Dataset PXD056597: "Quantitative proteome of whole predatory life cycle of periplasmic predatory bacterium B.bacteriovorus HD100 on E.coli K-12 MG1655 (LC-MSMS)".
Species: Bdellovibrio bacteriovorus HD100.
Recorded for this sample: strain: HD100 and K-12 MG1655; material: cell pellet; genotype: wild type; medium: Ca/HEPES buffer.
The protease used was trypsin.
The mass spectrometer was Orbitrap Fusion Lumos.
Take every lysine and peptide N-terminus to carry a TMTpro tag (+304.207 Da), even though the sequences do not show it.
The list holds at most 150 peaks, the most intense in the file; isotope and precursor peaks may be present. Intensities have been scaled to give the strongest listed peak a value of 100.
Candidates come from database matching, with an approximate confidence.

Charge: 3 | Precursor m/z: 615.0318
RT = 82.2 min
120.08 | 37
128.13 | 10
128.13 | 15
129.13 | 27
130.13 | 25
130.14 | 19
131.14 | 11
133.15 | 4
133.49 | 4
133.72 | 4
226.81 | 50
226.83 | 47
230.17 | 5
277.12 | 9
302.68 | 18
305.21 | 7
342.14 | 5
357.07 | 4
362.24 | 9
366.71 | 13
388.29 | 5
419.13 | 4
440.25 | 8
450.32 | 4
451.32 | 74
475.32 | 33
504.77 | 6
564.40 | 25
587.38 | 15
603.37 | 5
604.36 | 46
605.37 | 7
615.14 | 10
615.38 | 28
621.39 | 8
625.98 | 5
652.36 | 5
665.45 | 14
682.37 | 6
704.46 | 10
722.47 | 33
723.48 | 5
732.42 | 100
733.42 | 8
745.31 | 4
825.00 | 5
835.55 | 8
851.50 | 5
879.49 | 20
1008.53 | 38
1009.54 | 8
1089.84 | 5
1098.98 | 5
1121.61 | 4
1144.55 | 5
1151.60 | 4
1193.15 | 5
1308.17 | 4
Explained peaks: 451.32 is y1 +K; 564.40 is y2 +L; 665.45 is y3 +T; 722.47 is y4 +G; 835.55 is y5 +L; 362.24 is b1 +G; 475.32 is b2 +L; 604.36 is b3 +E; 732.42 is b4 +Q; 879.49 is b5 +F; 1008.53 is b6 +E; 1121.61 is b7 +L; 704.46 is y4-H2O; 851.50 is a5; 277.12 is int FE; 120.08 is immonium F; 305.21 is cleaved tag; 128.13 is reporter; 128.13 is reporter; 129.13 is reporter; 130.13 is reporter; 130.14 is reporter; 131.14 is reporter; 133.15 is reporter; 605.37 is b3 M+1; 723.48 is y4 M+1; 733.42 is b4 M+1; 1009.54 is b6 M+1
Shortlist:
#1 GLEQFELGTLK (very high)
PTMs: only the fixed ones; Molecular formula: C72[13C]14H141N15[15N]4O24; Calculated monoisotopic mass: 1842.0748 Da; Precursor mass error: -0.7 ppm; Matched intensity: 67%; Backbone bonds with an ion: 10 of 10; Species: Bdellovibrio bacteriovorus; Residues whose order the peaks leave open: none